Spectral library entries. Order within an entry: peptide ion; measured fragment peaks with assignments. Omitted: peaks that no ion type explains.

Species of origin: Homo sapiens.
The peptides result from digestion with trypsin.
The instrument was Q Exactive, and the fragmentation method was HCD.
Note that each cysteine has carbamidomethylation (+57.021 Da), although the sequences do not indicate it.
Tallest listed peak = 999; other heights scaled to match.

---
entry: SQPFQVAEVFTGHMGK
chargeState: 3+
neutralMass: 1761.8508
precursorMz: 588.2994
masses: [129.1037,130.0871,147.1131,188.1057,199.0729,204.1371,216.1002,300.1611,335.1765,373.1907,529.2628,543.2953,630.3066,643.3303,672.3474,774.3966,777.3799,858.4393,876.4540,1005.4885,1076.5317,1175.6044,1286.6119]
heights: [415,98,219,113,237,149,999,140,156,925,210,180,332,136,270,245,633,145,319,399,743,448,128]
ion: ["y1-H2O","y1-NH3","y1","a2","b2-NH3","y2","b2","int. VAE","y3","int. QPF","y5","int. PFQVA","y6","y12-H2O(2+)","int. PFQVAE","y14(2+)","y7","y8-H2O","y8","y9","y10","y11","y12-NH3"]
Match confidence: near certain, 99%

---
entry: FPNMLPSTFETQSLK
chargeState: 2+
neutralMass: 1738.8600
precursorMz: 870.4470
masses: [120.0823,129.1029,130.0881,147.1143,217.1363,245.1329,343.1480,359.1768,456.2300,462.2253,490.2182,569.3039,575.3091,576.3331,586.2812,603.3014,705.3872,852.4432,861.4309,861.9431,1119.6005,1137.5925,1250.6602,1381.7249,1495.7653]
heights: [144,124,38,67,84,86,224,175,129,111,165,44,192,75,70,137,44,125,89,71,73,999,147,50,81]
ion: ["immonium F","y1-H2O","y1-NH3","y1","a2","b2","int. PNM","b3","int. PNML","a4","b4","y10(2+)","a5","y5","b5-NH3","b5","y6","y7","parent-H2O(2+)","parent-NH3(2+)","y10-H2O","y10","y11","y12","y13"]
Match confidence: near certain, 99%

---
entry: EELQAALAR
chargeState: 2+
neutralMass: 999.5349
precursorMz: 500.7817
masses: [84.0456,86.0975,101.0724,102.0562,175.1205,229.1317,231.1036,241.0853,246.1592,259.0951,354.1740,359.2465,430.2841,612.3522,629.3794,742.4649]
heights: [131,999,115,156,172,48,139,88,65,181,47,76,177,120,242,142]
ion: ["immonium E-H2O","immonium L/I","immonium Q","a1","y1","y2-NH3","a2","b2-H2O","y2","b2","b3-H2O","y3","y4","y6-NH3","y6","y7"]
Match confidence: near certain, 99%

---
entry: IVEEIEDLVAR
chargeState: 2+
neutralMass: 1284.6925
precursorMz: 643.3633
masses: [102.0558,175.1214,185.1670,201.1262,213.1621,215.1413,229.1214,243.1371,246.1587,259.0957,342.2066,345.2271,458.3189,471.2470,573.3447,702.3881,815.4714,944.5140,1055.5532,1073.5612]
heights: [78,138,999,90,521,49,122,69,88,119,119,64,150,119,185,390,315,320,106,924]
ion: ["immonium E","y1","a2","int. VE-CO","b2","int. EI-CO","int. VE","int. EI","y2","int. EE","b3","y3","y4","b4","y5","y6","y7","y8","y9-H2O","y9"]
Match confidence: near certain, 99%